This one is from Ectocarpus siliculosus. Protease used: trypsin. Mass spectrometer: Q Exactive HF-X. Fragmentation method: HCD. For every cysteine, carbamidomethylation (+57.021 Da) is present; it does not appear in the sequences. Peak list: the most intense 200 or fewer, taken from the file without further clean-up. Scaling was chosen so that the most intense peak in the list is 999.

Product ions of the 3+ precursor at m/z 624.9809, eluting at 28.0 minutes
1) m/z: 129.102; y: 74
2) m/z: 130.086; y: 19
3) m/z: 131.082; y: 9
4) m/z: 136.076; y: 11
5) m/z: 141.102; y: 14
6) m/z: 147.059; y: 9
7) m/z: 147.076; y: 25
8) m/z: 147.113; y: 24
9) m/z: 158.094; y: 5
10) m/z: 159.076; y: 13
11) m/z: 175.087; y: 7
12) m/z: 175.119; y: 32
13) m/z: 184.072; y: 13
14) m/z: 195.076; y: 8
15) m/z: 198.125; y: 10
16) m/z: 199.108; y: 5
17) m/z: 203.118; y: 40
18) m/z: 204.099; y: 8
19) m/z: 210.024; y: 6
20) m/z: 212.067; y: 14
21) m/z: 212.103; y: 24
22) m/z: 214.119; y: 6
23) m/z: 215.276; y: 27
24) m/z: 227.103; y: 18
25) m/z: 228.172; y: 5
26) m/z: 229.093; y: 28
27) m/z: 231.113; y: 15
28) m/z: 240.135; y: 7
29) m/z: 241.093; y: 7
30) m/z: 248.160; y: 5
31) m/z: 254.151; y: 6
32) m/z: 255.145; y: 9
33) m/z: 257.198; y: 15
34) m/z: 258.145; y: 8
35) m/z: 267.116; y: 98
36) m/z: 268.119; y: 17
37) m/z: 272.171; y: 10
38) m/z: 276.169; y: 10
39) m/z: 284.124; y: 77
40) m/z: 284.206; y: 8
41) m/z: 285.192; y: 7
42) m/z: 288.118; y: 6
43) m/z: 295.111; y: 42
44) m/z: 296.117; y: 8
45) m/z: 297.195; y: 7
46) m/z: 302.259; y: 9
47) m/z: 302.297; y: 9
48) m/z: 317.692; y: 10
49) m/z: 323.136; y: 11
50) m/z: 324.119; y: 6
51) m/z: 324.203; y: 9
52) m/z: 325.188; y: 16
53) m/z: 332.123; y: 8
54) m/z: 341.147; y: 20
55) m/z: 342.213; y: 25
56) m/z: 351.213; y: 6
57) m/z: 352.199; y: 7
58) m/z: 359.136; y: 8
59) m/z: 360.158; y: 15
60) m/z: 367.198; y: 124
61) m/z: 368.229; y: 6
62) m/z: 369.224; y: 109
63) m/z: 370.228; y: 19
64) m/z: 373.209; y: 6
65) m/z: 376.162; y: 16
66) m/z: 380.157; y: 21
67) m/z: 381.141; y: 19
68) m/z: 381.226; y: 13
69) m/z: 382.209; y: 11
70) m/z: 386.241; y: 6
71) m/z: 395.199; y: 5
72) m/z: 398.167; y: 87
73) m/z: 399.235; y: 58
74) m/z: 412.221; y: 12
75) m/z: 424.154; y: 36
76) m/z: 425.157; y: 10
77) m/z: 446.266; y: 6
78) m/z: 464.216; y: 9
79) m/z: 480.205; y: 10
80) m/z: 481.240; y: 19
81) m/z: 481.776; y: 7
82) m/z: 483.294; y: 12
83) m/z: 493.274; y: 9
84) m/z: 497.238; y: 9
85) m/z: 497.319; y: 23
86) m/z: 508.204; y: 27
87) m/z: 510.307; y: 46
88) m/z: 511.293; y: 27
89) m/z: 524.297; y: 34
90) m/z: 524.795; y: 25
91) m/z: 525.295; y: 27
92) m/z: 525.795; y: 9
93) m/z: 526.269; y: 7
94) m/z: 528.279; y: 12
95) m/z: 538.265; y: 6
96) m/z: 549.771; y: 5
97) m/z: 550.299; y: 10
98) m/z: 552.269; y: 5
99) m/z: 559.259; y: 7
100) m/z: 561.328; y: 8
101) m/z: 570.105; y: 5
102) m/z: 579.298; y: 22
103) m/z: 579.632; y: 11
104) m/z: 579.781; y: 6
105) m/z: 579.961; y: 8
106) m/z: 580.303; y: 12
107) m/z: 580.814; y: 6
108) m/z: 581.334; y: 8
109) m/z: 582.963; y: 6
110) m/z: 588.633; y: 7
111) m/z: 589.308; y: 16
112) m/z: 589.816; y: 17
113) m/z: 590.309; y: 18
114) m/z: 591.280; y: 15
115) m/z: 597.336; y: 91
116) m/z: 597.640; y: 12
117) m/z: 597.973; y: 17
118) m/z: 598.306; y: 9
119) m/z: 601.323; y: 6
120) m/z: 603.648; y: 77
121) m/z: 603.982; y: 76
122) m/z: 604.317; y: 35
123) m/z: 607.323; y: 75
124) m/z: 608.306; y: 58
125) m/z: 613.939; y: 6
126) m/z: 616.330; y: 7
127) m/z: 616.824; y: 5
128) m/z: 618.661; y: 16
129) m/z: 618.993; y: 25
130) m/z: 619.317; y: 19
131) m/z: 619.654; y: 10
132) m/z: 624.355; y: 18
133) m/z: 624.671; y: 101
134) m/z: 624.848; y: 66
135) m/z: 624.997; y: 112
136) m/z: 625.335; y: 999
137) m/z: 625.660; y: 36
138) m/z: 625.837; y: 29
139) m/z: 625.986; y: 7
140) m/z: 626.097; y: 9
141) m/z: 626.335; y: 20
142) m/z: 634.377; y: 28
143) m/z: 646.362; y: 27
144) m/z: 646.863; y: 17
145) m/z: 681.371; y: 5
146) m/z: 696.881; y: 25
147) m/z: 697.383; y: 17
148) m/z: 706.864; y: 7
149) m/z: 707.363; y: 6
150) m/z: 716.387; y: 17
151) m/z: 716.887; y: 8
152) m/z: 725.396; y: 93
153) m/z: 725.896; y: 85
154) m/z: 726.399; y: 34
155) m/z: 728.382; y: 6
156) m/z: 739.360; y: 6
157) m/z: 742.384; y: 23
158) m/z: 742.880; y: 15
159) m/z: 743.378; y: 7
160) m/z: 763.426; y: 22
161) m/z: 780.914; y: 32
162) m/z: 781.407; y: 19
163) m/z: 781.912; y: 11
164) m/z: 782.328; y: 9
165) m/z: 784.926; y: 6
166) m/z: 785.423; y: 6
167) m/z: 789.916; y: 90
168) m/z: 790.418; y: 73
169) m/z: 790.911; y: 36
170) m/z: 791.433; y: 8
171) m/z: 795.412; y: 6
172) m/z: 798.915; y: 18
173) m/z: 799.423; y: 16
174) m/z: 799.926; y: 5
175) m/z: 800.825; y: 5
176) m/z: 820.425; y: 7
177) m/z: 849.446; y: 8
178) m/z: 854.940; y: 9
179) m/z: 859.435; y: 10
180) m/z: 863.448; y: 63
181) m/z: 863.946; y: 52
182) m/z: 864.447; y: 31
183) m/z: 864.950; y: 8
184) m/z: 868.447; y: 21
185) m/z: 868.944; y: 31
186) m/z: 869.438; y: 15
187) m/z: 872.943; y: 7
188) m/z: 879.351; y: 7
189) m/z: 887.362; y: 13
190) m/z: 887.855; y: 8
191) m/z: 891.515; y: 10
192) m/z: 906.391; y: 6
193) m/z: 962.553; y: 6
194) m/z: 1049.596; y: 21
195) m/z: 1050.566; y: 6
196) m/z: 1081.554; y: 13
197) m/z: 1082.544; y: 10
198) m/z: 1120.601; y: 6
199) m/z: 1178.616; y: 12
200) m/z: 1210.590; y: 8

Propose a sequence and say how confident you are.
M(ox)FEGTLESAKEHKPPR - 0.99

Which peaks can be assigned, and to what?
y1 at 175.119, y2 at 272.171, y3 at 369.224, y4 at 497.319, y5 at 634.377, y5(2+) at 317.692, y6 at 763.426, y6(2+) at 382.209, y7 at 891.515, y8 at 962.553, y8(2+) at 481.776, y10 at 1178.616, y10(2+) at 589.816, y11(2+) at 646.362, y12(2+) at 696.881, y13(2+) at 725.396, y14(2+) at 789.916, y15(2+) at 863.448, b2 at 295.111, b3 at 424.154, y1-17 at 158.094, y2-17 at 255.145, y3-18 at 351.213, y3-17 at 352.199, y6-18(2+) at 373.209, y10-18(2+) at 580.814, y13-18(2+) at 716.387, y14-18(2+) at 780.914, y15-17(2+) at 854.940, b2-64 at 231.113, b3-64 at 360.158, a2 at 267.116, p-64(3+) at 603.648, int. EGT at 288.118, a2 iso1 at 268.119, b2 iso1 at 296.117, y3 iso1 at 370.228, b3 iso1 at 425.157, p-64(3+) iso1 at 603.982, p-64(3+) iso2 at 604.317, y11(2+) iso1 at 646.863, y12(2+) iso1 at 697.383, y13-18(2+) iso1 at 716.887, y13(2+) iso1 at 725.896, y13(2+) iso2 at 726.399, y14(2+) iso1 at 790.418, y15(2+) iso1 at 863.946, y15(2+) iso2 at 864.447, y15(2+) iso3 at 864.950